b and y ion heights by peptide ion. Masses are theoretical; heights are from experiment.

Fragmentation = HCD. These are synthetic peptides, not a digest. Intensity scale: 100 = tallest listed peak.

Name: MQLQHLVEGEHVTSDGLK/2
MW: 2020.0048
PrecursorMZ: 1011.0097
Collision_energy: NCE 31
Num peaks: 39
147.113 13 y1
260.106 100 b2
260.197 4 y2
317.218 49 y3
373.190 36 b3
432.245 12 y4
501.249 16 b4
519.277 25 y5
586.283 2 y11^2+
620.325 70 y6
638.308 54 b5
651.817 23 b11^2+
692.359 3 y13^2+
701.351 8 b12^2+
719.393 23 y7
751.392 57 b6
751.875 14 b13^2+
760.889 29 y14^2+
824.918 5 y15^2+
850.460 31 b7
852.904 14 b15^2+
856.452 28 y8
881.415 28 b16^2+
937.957 8 b17^2+
945.489 3 y17^2+
979.503 20 b8
985.495 8 y9
1036.524 7 b9
1042.516 44 y10
1165.567 21 b10
1171.559 43 y11
1270.627 66 y12
1302.626 14 b11
1383.711 49 y13
1401.694 10 b12
1502.742 10 b13
1520.770 35 y14
1648.829 3 y15
1704.801 10 b15

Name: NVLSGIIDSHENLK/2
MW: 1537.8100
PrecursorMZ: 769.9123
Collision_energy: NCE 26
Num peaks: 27
147.113 7 y1
214.119 81 b2
260.197 4 y2
327.203 36 b3
374.240 6 y3
414.235 14 b4
471.256 8 b5
503.282 13 y4
563.299 8 y10^2+
584.340 15 b6
606.815 28 y11^2+
640.341 12 y5
663.357 96 y12^2+
697.424 3 b7
712.891 8 y13^2+
727.373 22 y6
812.451 2 b8
842.400 32 y7
955.484 57 y8
1036.542 4 b10
1068.568 13 y9
1125.590 53 y10
1165.585 4 b11
1212.622 100 y11
1279.628 4 b12
1325.706 56 y12
1392.712 6 b13

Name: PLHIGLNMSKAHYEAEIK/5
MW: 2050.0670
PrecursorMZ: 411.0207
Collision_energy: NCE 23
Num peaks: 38
147.113 35 y1
174.605 9 b3^2+
211.144 6 b2
259.658 3 b5^2+
260.197 89 y2
316.200 2 b6^2+
348.203 63 b3
373.221 69 b7^2+
376.695 32 y6^2+
389.239 4 y3
392.540 3 y10^3+
433.905 43 b12^3+
438.742 9 b8^2+
445.224 7 y7^2+
460.277 60 y4
461.287 12 b4
474.234 7 y12^3+
480.743 21 y8^2+
482.258 3 b9^2+
511.929 9 y13^3+
518.309 9 b5
530.936 76 y14^3+
531.273 100 b14^3+
544.790 31 y9^2+
554.952 43 b15^3+
568.631 15 y15^3+
588.306 39 y10^2+
589.319 48 y5
597.966 27 b16^3+
631.393 13 b6
650.353 13 b12^2+
653.827 10 y11^2+
710.848 34 y12^2+
745.436 22 b7
752.383 15 y6
795.901 4 y14^2+
796.406 7 b14^2+
960.479 3 y8

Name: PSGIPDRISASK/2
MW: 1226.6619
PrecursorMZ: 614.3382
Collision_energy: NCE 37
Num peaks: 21
147.113 9 y1
185.092 15 b2
234.145 12 y2
242.114 55 b3
305.182 3 y3
355.198 9 b4
392.214 3 y4
437.243 7 y8^2+
505.298 1 y5
522.296 1 y10^2+
565.812 3 y11^2+
661.399 13 y6
723.378 2 b7
776.426 3 y7
873.479 100 y8
923.495 2 b9
986.563 3 y9
994.532 4 b10
1043.584 16 y10
1081.564 2 b11
1130.616 30 y11

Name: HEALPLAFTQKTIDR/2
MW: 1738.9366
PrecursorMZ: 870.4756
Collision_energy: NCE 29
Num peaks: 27
175.119 17 y1
267.109 73 b2
290.146 2 y2
338.146 77 b3
403.230 2 y3
451.230 88 b4
504.278 4 y4
540.296 1 y9^2+
548.283 3 b5
632.373 3 y5
645.364 13 y11^2+
661.367 4 b6
701.906 3 y12^2+
732.404 4 b7
737.425 5 y13^2+
760.431 3 y6
801.946 5 y14^2+
861.479 13 y7
879.472 2 b8
1008.547 10 y8
1079.584 10 y9
1192.668 5 y10
1289.721 100 y11
1402.805 12 y12
1473.842 21 y13
1565.832 2 b14
1602.885 6 y14